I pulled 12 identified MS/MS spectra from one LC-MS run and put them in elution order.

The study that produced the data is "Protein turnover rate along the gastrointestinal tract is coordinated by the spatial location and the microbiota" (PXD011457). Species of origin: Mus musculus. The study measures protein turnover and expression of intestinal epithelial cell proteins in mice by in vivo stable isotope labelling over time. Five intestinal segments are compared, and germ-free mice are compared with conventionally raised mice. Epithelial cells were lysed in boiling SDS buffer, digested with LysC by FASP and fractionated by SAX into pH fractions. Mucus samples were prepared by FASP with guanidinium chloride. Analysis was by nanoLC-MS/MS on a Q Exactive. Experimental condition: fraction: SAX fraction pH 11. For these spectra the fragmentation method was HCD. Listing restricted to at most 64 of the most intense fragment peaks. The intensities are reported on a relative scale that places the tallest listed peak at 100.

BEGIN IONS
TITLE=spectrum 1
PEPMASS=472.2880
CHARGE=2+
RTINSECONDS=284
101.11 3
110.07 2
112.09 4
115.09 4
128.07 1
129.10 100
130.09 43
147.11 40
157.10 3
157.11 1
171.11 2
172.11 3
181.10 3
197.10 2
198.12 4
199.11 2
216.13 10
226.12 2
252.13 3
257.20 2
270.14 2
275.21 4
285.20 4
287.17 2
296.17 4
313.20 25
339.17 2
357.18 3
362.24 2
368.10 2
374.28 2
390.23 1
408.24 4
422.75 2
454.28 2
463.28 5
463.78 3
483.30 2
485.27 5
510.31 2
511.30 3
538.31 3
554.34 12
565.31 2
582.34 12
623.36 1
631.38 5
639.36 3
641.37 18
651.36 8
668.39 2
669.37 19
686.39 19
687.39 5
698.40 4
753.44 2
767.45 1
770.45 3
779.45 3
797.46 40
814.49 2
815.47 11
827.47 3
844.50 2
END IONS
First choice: VGRPTASKK
Reliability: 99%
Share of listed intensity explained: 83%; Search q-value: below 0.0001
Marked peaks:
* 101.11 = imm. K
* 112.09 = imm. R-NH3
* 129.10 = a2
* 130.09 = y1-NH3
* 147.11 = y1
* 157.10 = b2
* 171.11 = int(PT-CO)
* 181.10 = int(PT-H2O)
* 198.12 = int(SK-H2O)
* 199.11 = int(PT)
* 216.13 = int(SK)
* 252.13 = int(PTA-H2O)
* 257.20 = y2-H2O
* 270.14 = int(PTA)
* 275.21 = y2
* 285.20 = a3
* 287.17 = int(ASK)
* 296.17 = b3-NH3
* 313.20 = b3
* 357.18 = int(PTAS)
* 362.24 = y3
* 390.23 = b8-H2O 2+
* 422.75 = y8 2+
* 463.28 = p-H2O 2+
* 463.78 = p-NH3 2+
* 483.30 = a5
* 485.27 = int(PTASK)
* 511.30 = b5
* 554.34 = a6
* 565.31 = b6-NH3
* 582.34 = b6
* 631.38 = y6
* 641.37 = a7
* 651.36 = b7-H2O
* 669.37 = b7
* 770.45 = y7-NH3
* 779.45 = b8-H2O
* 797.46 = b8
* 827.47 = y8-NH3
* 844.50 = y8

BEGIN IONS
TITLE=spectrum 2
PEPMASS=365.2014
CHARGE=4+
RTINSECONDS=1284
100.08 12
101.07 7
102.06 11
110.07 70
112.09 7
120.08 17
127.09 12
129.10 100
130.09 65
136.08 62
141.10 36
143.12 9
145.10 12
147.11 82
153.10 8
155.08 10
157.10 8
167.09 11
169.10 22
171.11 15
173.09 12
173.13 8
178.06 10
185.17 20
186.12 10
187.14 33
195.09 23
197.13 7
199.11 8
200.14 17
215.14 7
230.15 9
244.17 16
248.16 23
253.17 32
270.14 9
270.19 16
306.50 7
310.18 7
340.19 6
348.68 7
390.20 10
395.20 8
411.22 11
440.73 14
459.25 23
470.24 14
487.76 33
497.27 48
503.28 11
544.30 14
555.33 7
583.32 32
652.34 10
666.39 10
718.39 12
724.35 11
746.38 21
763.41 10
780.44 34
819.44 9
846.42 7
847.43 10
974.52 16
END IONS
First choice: TPATLGHNTRVYK
Reliability: 99%
Share of listed intensity explained: 46%; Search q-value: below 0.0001
Marked peaks:
* 110.07 = imm. H
* 112.09 = imm. R-NH3
* 129.10 = y1-H2O
* 130.09 = y1-NH3
* 136.08 = imm. Y
* 147.11 = y1
* 171.11 = a2
* 199.11 = b2
* 270.14 = b3
* 306.50 = y7 3+
* 310.18 = y2
* 459.25 = y7 2+
* 487.76 = y8 2+
* 544.30 = y9 2+
* 666.39 = y5
* 763.41 = y6-NH3
* 780.44 = y6
* 974.52 = y8

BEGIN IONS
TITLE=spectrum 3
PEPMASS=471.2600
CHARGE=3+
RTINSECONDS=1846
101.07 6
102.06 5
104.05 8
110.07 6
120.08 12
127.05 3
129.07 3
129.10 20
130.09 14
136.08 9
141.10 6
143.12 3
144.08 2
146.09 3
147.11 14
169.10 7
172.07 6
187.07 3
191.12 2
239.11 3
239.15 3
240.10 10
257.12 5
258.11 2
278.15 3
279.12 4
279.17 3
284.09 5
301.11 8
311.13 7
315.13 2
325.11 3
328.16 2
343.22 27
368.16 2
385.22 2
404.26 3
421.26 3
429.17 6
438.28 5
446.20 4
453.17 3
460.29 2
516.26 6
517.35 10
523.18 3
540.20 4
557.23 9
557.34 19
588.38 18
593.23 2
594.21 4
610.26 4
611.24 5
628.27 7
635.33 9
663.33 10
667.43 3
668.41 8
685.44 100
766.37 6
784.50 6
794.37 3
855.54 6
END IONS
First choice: NGEQQAVPALRTK
Reliability: 99%
Share of listed intensity explained: 69%; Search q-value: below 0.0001
Marked peaks:
* 101.07 = imm. Q
* 102.06 = imm. E
* 129.10 = y1-H2O
* 130.09 = y1-NH3
* 141.10 = int(PA-CO)
* 144.08 = a2
* 147.11 = y1
* 169.10 = int(PA)
* 172.07 = b2
* 187.07 = int(GE)
* 240.10 = int(EQ-H2O)
* 257.12 = int(QQ)
* 258.11 = int(EQ)
* 284.09 = b3-NH3
* 301.11 = b3
* 315.13 = int(GEQ)
* 328.16 = int(QQA)
* 343.22 = y6 2+
* 404.26 = y3
* 429.17 = b4
* 438.28 = int(PALR)
* 517.35 = y4
* 540.20 = b5-NH3
* 557.23 = b5
* 588.38 = y5
* 610.26 = b6-H2O
* 611.24 = b6-NH3
* 628.27 = b6
* 667.43 = y6-H2O
* 668.41 = y6-NH3
* 685.44 = y6
* 784.50 = y7
* 855.54 = y8

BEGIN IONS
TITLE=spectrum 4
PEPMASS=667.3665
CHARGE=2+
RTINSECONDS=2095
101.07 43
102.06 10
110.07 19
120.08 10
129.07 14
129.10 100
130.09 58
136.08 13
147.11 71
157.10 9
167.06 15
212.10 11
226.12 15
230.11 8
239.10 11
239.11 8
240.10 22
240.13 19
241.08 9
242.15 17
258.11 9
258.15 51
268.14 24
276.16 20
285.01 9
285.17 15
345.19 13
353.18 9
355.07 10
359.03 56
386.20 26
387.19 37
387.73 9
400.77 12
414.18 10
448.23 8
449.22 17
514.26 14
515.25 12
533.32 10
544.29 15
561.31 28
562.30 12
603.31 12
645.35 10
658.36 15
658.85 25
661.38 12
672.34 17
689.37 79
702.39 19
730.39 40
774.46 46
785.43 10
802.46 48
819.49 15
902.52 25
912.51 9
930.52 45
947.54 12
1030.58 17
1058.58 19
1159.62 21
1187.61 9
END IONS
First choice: QRYLQLQQEK
Reliability: 99%
Share of listed intensity explained: 73%; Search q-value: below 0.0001
Marked peaks:
* 101.07 = a1
* 102.06 = imm. E
* 129.10 = y1-H2O
* 130.09 = y1-NH3
* 136.08 = imm. Y
* 147.11 = y1
* 230.11 = int(QE-CO)
* 240.10 = int(QE-H2O)
* 242.15 = int(LQ)
* 258.11 = int(QE)
* 258.15 = y2-H2O
* 268.14 = b2-NH3
* 276.16 = y2
* 285.17 = b2
* 345.19 = b5 2+
* 386.20 = y3-H2O
* 387.19 = y3-NH3
* 448.23 = b3
* 514.26 = y4-H2O
* 515.25 = y4-NH3
* 533.32 = a4
* 544.29 = b4-NH3
* 561.31 = b4
* 645.35 = y5
* 658.36 = p-H2O 2+
* 658.85 = p-NH3 2+
* 661.38 = a5
* 672.34 = b5-NH3
* 689.37 = b5
* 774.46 = a6
* 785.43 = b6-NH3
* 802.46 = b6
* 902.52 = a7
* 912.51 = b7-H2O
* 930.52 = b7
* 1030.58 = a8
* 1058.58 = b8
* 1159.62 = a9
* 1187.61 = b9

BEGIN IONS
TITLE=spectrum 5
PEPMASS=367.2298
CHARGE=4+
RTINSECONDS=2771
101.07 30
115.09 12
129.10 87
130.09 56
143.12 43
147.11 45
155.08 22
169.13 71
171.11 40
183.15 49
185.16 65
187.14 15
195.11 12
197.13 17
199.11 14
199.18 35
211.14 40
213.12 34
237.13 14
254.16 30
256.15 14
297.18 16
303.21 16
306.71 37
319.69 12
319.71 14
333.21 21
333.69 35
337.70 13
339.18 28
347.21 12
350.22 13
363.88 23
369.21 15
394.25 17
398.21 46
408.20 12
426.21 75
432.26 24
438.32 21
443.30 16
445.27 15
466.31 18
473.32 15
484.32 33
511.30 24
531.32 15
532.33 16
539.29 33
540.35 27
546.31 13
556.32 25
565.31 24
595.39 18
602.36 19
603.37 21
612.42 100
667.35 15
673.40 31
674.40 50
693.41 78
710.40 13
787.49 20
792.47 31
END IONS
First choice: QARSLQAVPRLVK
Reliability: 90%
Share of listed intensity explained: 36%; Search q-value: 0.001
Marked peaks:
* 101.07 = a1
* 129.10 = y1-H2O
* 130.09 = y1-NH3
* 147.11 = y1
* 213.12 = b4-H2O 2+
* 306.71 = y5 2+
* 333.69 = b6-H2O 2+
* 339.18 = b3-NH3
* 369.21 = b7-H2O 2+
* 426.21 = b4-NH3
* 466.31 = int(VPRL)
* 539.29 = b5-NH3
* 556.32 = b5
* 595.39 = y5-NH3
* 602.36 = b11-NH3 2+
* 612.42 = y5
* 667.35 = b6-NH3

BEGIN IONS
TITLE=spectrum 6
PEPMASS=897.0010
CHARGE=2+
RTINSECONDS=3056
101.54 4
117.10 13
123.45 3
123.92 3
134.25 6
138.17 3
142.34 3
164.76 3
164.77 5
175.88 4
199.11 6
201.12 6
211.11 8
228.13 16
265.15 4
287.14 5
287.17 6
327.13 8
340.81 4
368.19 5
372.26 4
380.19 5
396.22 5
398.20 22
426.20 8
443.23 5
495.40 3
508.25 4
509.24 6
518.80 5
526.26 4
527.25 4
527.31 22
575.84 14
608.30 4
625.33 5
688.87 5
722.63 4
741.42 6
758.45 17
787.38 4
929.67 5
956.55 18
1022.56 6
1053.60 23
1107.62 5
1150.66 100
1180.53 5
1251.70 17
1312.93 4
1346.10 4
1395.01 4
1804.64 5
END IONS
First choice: VQGTGVTPPPTPLGTRSK
Reliability: 90%
Share of listed intensity explained: 61%; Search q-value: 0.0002
Marked peaks:
* 199.11 = int(TP)
* 201.12 = int(VT)
* 211.11 = b2-NH3
* 228.13 = b2
* 287.14 = int(QGT)
* 368.19 = b4-H2O
* 426.20 = b5-NH3
* 443.23 = b5
* 518.80 = y10-NH3 2+
* 527.31 = y10 2+
* 575.84 = y11 2+
* 625.33 = b7-H2O
* 741.42 = y7-NH3
* 758.45 = y7
* 956.55 = y9
* 1053.60 = y10
* 1150.66 = y11
* 1251.70 = y12

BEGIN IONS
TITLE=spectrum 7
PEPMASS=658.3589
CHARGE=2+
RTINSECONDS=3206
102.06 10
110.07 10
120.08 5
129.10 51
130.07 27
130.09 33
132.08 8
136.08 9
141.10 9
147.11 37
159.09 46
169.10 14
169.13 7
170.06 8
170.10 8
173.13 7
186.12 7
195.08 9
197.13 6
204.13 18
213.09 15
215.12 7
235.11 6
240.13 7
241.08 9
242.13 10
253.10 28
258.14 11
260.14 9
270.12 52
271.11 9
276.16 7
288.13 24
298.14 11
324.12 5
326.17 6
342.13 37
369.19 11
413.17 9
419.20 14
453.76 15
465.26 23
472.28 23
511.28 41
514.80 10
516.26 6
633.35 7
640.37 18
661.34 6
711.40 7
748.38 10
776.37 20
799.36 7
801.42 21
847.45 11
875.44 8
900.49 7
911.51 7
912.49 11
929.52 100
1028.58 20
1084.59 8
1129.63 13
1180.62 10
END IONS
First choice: WTVPNRTSGLGK
Reliability: 90%
Share of listed intensity explained: 49%; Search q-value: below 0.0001
Marked peaks:
* 129.10 = y1-H2O
* 130.09 = y1-NH3
* 147.11 = y1
* 159.09 = imm. W
* 169.13 = int(VP-CO)
* 186.12 = y2-H2O
* 197.13 = int(VP)
* 204.13 = y2
* 240.13 = int(SGL-H2O)
* 258.14 = int(SGL)
* 260.14 = a2
* 270.12 = b2-H2O
* 288.13 = b2
* 369.19 = b3-H2O
* 465.26 = y9 2+
* 514.80 = y10 2+
* 911.51 = y9-H2O
* 912.49 = y9-NH3
* 929.52 = y9
* 1028.58 = y10
* 1129.63 = y11

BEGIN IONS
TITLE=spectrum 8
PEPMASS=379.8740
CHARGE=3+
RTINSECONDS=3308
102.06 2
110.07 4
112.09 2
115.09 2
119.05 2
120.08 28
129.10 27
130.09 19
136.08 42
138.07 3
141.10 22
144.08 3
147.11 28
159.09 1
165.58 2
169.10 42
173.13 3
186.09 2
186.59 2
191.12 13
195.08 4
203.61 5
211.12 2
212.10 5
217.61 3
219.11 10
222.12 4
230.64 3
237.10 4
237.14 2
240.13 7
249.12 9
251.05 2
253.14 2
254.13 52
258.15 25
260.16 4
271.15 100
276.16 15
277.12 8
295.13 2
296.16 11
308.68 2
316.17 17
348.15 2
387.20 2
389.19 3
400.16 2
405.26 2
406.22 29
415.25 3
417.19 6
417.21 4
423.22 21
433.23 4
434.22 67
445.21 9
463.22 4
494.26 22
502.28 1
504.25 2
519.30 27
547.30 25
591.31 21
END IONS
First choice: NRYLPAFEK
Reliability: 99%
Share of listed intensity explained: 88%; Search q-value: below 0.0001
Marked peaks:
* 102.06 = imm. E
* 112.09 = imm. R-NH3
* 120.08 = imm. F
* 129.10 = y1-H2O
* 130.09 = y1-NH3
* 136.08 = imm. Y
* 141.10 = int(PA-CO)
* 147.11 = y1
* 169.10 = int(PA)
* 191.12 = int(AF-CO)
* 217.61 = b3 2+
* 219.11 = int(AF)
* 249.12 = int(FE-CO)
* 253.14 = b2-H2O
* 254.13 = b2-NH3
* 258.15 = y2-H2O
* 271.15 = b2
* 276.16 = y2
* 277.12 = int(FE)
* 296.16 = y5 2+
* 316.17 = int(PAF)
* 406.22 = a3
* 417.19 = b3-NH3
* 423.22 = y3
* 434.22 = b3
* 445.21 = int(PAFE)
* 494.26 = y4
* 519.30 = a4
* 547.30 = b4
* 591.31 = y5

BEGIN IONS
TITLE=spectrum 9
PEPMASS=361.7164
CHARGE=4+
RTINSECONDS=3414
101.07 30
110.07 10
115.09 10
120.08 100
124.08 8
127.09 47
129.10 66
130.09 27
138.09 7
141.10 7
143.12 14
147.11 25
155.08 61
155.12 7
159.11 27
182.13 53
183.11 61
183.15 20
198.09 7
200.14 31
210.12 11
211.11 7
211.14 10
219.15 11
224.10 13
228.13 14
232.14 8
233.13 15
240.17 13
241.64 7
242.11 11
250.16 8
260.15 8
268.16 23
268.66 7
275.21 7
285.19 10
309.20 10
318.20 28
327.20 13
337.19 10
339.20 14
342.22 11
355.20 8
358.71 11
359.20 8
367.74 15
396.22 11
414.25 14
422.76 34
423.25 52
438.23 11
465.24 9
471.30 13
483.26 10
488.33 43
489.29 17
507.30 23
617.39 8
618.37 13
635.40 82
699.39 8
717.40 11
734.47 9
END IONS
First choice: GPLQSVQVFGRKK
Reliability: 99%
Share of listed intensity explained: 63%; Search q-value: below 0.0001
Marked peaks:
* 101.07 = imm. Q
* 120.08 = imm. F
* 127.09 = a2
* 129.10 = y1-H2O
* 130.09 = y1-NH3
* 147.11 = y1
* 155.08 = b2
* 183.15 = int(PL-CO)
* 200.14 = int(VQ-CO)
* 211.14 = int(PL)
* 228.13 = int(VQ)
* 240.17 = a3
* 250.16 = b3-H2O
* 268.16 = b3
* 275.21 = y2
* 318.20 = y5 2+
* 327.20 = int(VQV)
* 339.20 = int(PLQ)
* 342.22 = int(GRK)
* 367.74 = y6 2+
* 396.22 = b4
* 423.25 = y7-NH3 2+
* 465.24 = b5-H2O
* 471.30 = y4-NH3
* 483.26 = b5
* 488.33 = y4
* 489.29 = int(FGRK)
* 618.37 = y5-NH3
* 635.40 = y5
* 734.47 = y6

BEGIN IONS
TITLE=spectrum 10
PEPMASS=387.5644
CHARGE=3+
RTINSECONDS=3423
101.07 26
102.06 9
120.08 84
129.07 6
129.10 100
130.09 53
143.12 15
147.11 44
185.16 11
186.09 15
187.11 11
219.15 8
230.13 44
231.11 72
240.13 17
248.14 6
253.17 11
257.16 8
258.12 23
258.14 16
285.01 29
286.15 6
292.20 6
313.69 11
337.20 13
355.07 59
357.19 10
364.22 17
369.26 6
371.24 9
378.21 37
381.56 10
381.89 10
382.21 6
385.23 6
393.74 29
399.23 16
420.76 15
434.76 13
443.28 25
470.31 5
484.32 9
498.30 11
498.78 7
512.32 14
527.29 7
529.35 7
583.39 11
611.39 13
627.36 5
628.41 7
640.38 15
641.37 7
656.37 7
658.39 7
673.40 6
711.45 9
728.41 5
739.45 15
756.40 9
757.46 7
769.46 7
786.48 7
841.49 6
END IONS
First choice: QFVIRELQK
Reliability: 99%
Share of listed intensity explained: 57%; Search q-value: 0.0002
Marked peaks:
* 101.07 = a1
* 102.06 = imm. E
* 120.08 = imm. F
* 129.10 = y1-H2O
* 130.09 = y1-NH3
* 147.11 = y1
* 248.14 = a2
* 257.16 = y2-H2O
* 258.12 = b2-H2O
* 258.14 = y2-NH3
* 286.15 = int(RE)
* 313.69 = b5-H2O 2+
* 337.20 = y5 2+
* 357.19 = b3-H2O
* 369.26 = int(VIR)
* 378.21 = b6-H2O 2+
* 381.56 = p-H2O 3+
* 381.89 = p-H2O 3+ 13C
* 385.23 = y6-NH3 2+
* 393.74 = y6 2+
* 399.23 = int(IRE)
* 434.76 = b7-H2O 2+
* 443.28 = y7 2+
* 498.30 = int(VIRE)
* 498.78 = b8-H2O 2+
* 512.32 = int(IREL)
* 527.29 = int(RELQ)
* 627.36 = b5-NH3
* 656.37 = y5-NH3
* 673.40 = y5
* 756.40 = b6-NH3
* 769.46 = y6-NH3
* 786.48 = y6

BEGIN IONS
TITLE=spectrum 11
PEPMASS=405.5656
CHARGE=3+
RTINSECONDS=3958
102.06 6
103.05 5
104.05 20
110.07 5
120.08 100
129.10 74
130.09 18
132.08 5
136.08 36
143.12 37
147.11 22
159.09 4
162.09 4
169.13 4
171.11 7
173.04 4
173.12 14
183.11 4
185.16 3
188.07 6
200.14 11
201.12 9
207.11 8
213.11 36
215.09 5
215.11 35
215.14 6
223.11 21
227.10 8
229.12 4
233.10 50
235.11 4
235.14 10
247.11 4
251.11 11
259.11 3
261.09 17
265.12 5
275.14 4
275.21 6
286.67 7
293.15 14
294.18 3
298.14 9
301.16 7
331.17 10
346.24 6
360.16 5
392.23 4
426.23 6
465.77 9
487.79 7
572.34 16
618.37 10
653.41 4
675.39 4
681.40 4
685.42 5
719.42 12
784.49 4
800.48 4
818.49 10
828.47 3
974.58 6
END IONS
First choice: GLMEVLPEAKK
Reliability: 99%
Share of listed intensity explained: 28%; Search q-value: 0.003
Marked peaks:
* 102.06 = imm. E
* 104.05 = imm. M
* 129.10 = y1-H2O
* 130.09 = y1-NH3
* 143.12 = a2
* 147.11 = y1
* 171.11 = b2
* 275.21 = y2
* 286.67 = y5 2+
* 346.24 = y3
* 572.34 = y5
* 685.42 = y6
* 784.49 = y7

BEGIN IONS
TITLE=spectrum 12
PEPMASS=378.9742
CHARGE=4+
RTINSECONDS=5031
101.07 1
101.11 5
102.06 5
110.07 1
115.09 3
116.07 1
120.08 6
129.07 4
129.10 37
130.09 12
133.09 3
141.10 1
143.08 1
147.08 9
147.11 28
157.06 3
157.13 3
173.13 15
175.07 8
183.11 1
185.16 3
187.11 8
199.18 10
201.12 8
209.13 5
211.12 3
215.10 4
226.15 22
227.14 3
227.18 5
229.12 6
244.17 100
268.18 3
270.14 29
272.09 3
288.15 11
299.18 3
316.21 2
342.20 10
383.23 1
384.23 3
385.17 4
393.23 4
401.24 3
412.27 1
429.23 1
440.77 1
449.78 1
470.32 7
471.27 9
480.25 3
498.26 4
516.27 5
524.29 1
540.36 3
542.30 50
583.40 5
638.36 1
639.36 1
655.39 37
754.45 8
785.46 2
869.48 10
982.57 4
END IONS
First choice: SSLLDVLAARKDPK
Reliability: 99%
Share of listed intensity explained: 68%; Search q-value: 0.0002
Marked peaks:
* 101.11 = imm. K
* 115.09 = int(AA-CO)
* 129.10 = y1-H2O
* 130.09 = y1-NH3
* 143.08 = int(AA)
* 147.08 = a2
* 147.11 = y1
* 157.06 = b2-H2O
* 173.13 = int(SL-CO)
* 175.07 = b2
* 183.11 = int(SL-H2O)
* 187.11 = int(DV-CO)
* 199.18 = int(LL-CO)
* 201.12 = int(SL)
* 215.10 = int(DV)
* 226.15 = y2-H2O
* 227.14 = y2-NH3
* 227.18 = int(LL)
* 229.12 = int(LD)
* 244.17 = y2
* 270.14 = b3-H2O
* 288.15 = b3
* 299.18 = int(AAR)
* 342.20 = int(LLD)
* 383.23 = b4-H2O
* 384.23 = y7-H2O 2+
* 393.23 = y7 2+
* 401.24 = b4
* 412.27 = int(LAAR)
* 429.23 = int(SLLD)
* 440.77 = y8-H2O 2+
* 449.78 = y8 2+
* 471.27 = int(ARKD)
* 498.26 = b5-H2O
* 516.27 = b5
* 785.46 = y7